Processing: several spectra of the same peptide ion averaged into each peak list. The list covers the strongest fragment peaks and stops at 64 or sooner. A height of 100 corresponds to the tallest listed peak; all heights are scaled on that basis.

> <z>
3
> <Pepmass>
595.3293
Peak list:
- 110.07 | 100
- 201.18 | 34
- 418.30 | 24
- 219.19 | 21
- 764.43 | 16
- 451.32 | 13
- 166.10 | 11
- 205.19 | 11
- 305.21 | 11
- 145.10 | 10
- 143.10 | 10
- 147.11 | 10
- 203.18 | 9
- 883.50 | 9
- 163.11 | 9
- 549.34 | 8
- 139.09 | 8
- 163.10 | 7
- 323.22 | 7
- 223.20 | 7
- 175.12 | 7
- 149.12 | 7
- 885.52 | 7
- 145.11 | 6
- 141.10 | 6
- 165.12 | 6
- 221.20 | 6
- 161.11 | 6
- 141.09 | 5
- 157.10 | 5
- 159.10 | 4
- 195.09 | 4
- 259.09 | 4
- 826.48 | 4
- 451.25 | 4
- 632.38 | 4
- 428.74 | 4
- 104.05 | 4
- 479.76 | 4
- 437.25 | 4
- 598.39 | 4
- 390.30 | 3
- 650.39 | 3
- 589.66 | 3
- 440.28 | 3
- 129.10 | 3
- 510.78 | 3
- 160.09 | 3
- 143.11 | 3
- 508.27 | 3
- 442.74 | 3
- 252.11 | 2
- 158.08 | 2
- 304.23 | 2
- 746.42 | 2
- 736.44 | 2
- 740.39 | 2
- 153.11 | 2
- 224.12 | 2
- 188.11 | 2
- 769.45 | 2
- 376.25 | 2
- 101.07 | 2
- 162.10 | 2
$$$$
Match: [+304.2054]-LMTNHGGGNFK[+304.2054]
Est. probability: 0.99
PTMs: an iTRAQ 8-plex tag on the N-terminus and an iTRAQ 8-plex tag on K11 | Molecular formula: C64[13C]14H126N22[15N]2O21S | Calculated monoisotopic mass: 1782.9660 Da | Cleavages seen: 9 of 10 | Organism: Escherichia coli
Annotation: y1 (451.32); y2 (598.39); y4 (769.45); y5 (826.48); y6 (883.50); y7++ (510.78); b1 (418.30); b2 (549.34); b3 (650.39); b4 (764.43); b5++ (451.25); b6++ (479.76); b7++ (508.27); b3-H2O (632.38); b4-H2O (746.42); b5-NH3++ (442.74); a1 (390.30); a4 (736.44); precursor-NH3+++ (589.66); int(HG) (195.09); int(NH-CO) (224.12); int(NH) (252.11); M immonium (104.05); H immonium (110.07); whole tag (305.21)

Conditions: The specimen is from Escherichia coli. Spectra were acquired by HCD fragmentation.